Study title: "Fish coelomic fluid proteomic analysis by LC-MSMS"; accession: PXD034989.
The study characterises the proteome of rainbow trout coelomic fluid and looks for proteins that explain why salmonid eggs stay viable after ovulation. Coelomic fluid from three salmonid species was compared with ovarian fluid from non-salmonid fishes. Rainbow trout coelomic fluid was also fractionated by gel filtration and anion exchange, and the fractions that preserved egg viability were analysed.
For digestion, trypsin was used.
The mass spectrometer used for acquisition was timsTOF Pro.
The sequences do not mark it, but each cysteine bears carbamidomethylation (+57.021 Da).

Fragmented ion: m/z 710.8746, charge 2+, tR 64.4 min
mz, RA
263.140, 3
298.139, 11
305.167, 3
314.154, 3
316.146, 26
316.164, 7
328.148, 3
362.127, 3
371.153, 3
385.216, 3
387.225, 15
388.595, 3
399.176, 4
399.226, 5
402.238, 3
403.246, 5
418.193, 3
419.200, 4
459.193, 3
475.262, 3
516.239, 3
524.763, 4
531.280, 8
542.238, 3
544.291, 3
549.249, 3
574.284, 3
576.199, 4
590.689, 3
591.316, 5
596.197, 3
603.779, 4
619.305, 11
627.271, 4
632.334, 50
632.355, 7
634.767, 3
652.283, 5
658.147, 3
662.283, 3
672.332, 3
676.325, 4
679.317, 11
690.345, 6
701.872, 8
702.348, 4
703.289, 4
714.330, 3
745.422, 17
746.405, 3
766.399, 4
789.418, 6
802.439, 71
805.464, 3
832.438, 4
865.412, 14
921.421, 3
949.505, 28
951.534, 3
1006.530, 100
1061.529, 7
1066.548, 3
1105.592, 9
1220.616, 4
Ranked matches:
* LSDVGFGITEINR: 99%
Modified residues: none
Chemical formula: C62H101N17O21
Calculated monoisotopic mass: 1419.7358 Da
Error: -0.8 ppm
Matched intensity: 64%
Protein: Uncharacterized protein LOC113062365 (LOC113062365, A0A6P6LTY4)
Protein positions: 342-354
Order not shown by the fragments: L1-S2, E10-R13
Peak labels:
ion	m/z
b3-H2O	298.139
b3	316.146
y3-NH3	385.216
y8(2+)	475.262
y4	531.280
y10-H2O(2+)	544.291
b6	619.305
y5	632.334
b7	676.325
prec-H2O(2+)	701.872
y6	745.422
b8	789.418
y7	802.439
y8	949.505
y9	1006.530
y10	1105.592
y11	1220.616